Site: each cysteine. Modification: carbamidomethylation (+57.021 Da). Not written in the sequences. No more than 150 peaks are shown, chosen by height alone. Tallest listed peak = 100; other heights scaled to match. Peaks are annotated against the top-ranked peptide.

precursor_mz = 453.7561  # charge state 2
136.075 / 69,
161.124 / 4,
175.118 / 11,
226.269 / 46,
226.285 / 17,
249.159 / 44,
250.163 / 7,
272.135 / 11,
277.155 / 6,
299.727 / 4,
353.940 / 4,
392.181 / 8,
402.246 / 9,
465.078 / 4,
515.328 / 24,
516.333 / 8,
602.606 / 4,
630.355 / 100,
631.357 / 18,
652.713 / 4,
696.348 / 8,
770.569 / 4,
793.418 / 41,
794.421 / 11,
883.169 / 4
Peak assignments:
630.355	y5
136.075	Imm-Y
249.159	a2
793.418	y6
515.328	y4
631.357	y5 isotope
794.421	y6 isotope
272.135	y2-NH3
175.118	y1
402.246	y3
516.333	y4 isotope
392.181	b3
250.163	a2 isotope
277.155	b2
Hits: {"LYDLINR": "high"}
Modified residues: none; Chemical formula: C41H67N11O12; Calculated monoisotopic mass: 905.4971 Da; Mass error: +0.6 ppm; Share of listed intensity explained: 78%; Bonds covered: 5 of 6; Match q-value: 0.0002; Observed mass: 905.498 Da

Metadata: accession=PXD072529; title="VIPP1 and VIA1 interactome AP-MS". Species listed for the study: Synechocystis sp. PCC 6803 and Chlamydomonas reinhardtii. Digitonin lysis, anti-VIPP1 (Protein A Dynabeads) or anti-FLAG M2 immunoprecipitation, SDS-PAGE, in-gel reduction, alkylation and trypsin digestion; nano-LC C18 with Orbitrap Exploris 480 FAIMS DDA or Orbitrap Astral DIA. Experimental condition: extract: co-immunoprecipitation eluate, in-gel trypsin digest. The digesting enzyme was trypsin. Dissociation method: HCD.